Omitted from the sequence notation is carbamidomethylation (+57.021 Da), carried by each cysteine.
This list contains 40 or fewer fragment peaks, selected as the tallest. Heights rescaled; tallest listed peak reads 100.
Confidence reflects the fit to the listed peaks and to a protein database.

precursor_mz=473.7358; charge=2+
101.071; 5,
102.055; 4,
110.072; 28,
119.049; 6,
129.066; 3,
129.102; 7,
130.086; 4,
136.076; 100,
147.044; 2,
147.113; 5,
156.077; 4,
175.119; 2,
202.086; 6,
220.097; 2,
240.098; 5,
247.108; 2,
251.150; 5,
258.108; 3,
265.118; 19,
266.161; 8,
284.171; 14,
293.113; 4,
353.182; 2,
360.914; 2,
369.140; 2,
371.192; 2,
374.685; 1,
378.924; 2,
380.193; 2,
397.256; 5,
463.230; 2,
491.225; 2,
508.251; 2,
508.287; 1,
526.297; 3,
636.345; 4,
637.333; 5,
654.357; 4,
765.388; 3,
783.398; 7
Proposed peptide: YEQELHK (prob. 99%)
Modifications: none
Calculated monoisotopic mass: 945.4556 Da
Precursor mass error: +1.5 ppm
Bond coverage: 6 of 6
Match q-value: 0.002
From protein: CBS (SEM0025, Q8GJL5)
Residues: 84-90
Residues whose order the peaks leave open: none
Identified fragments: 101.07 [Imm-Q] | 102.06 [Imm-E] | 110.07 [Imm-H] | 129.10 [y1-H2O] | 130.09 [y1-NH3] | 136.08 [Imm-Y] | 147.11 [y1] | 240.10 [internal-EQ-H2O] | 251.15 [internal-LH] | 258.11 [internal-EQ] | 265.12 [a2] | 266.16 [y2-H2O] | 284.17 [y2] | 293.11 [b2] | 353.18 [internal-QEL-H2O] | 371.19 [internal-QEL] | 380.19 [internal-ELH] | 397.26 [y3] | 508.25 [internal-QELH] | 508.29 [y4-H2O] | 526.30 [y4] | 636.35 [y5-H2O] | 637.33 [y5-NH3] | 654.36 [y5] | 765.39 [y6-H2O] | 783.40 [y6]

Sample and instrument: The sample originates from Synechococcus elongatus PCC 7942 = FACHB-805. The study examines how thylakoid membranes and photosynthetic complexes are formed in the cyanobacterium Synechococcus elongatus PCC 7942. Thylakoid biogenesis was modulated by light: cultures were grown 14 days under growth light or high light, then the high-light culture was moved to low light for 5 days. Thylakoid membrane proteomes were compared across these stages by label-free quantification. The sample: strain: PCC 7942; material: isolated thylakoid membranes; genotype: wild type; medium: BG11; treatment: growth light (40 µmol photons m-2 s-1); time: 14 days. Proteins were digested with trypsin. Instrument for these spectra: Q Exactive.